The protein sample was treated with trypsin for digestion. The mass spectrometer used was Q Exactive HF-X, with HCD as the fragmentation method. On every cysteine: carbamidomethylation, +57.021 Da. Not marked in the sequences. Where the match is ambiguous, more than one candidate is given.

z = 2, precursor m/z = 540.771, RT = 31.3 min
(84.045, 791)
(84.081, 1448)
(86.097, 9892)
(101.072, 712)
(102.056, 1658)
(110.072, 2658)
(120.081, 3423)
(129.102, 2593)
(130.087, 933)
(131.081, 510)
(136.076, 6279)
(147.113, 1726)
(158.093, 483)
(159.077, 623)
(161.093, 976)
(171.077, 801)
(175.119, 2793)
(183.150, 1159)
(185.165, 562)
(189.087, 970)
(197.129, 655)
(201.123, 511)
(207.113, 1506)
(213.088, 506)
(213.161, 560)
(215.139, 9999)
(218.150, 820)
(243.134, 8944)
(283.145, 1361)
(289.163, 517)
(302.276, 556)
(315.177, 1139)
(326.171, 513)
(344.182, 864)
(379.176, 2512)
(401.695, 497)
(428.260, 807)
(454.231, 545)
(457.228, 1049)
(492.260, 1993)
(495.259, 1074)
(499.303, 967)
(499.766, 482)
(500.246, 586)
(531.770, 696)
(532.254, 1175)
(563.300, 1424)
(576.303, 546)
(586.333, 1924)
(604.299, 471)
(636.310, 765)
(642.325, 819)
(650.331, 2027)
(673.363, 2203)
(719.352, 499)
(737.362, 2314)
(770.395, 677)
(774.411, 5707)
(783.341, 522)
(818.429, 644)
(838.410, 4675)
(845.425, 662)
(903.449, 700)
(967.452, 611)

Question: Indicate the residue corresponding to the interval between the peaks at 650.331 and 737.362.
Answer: The spacing of 87.031 matches serine (S), whose residue mass is 87.032.

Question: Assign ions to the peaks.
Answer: 215.139 [a2]; 86.097 [imm. L/I]; 243.134 [b2]; 774.411 [y8-CH4SO]; 838.410 [y8]; 175.119 [y1]; 379.176 [y3]; 737.362 [y7]; 673.363 [y7-CH4SO]; 650.331 [y6]; 492.260 [y4]; 586.333 [y6-CH4SO]; 102.056 [imm. E]; 563.300 [y5]; 532.254 [p-NH3++]; 315.177 [y3-CH4SO]; 161.093 [TS-CO internal]; 189.087 [TS internal]; 499.303 [y5-CH4SO]; 344.182 [b3]; 428.260 [y4-CH4SO]; 171.077 [TS-H2O internal]; 84.045 [imm. E-H2O]; 903.449 [y9-CH4SO]; 531.770 [p-H2O++]; 159.077 [SA internal]; 967.452 [y9]; 326.171 [b3-H2O]; 131.081 [SA-CO internal]; 719.352 [y7-H2O]; 158.093 [y1-NH3]

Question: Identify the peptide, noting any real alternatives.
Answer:
- LETSSALGM[+15.9949]R [near certain, 99%]

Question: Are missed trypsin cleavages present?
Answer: No missed sites.

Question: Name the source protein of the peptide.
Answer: Uncharacterized protein (Esi_0144_0067, D7FKJ3), residues 307 to 316.

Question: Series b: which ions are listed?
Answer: b2 and b3.

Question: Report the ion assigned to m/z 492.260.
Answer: The peak at m/z 492.260 belongs to y4, i.e. the last 4 residues (LGMR), charge 1+.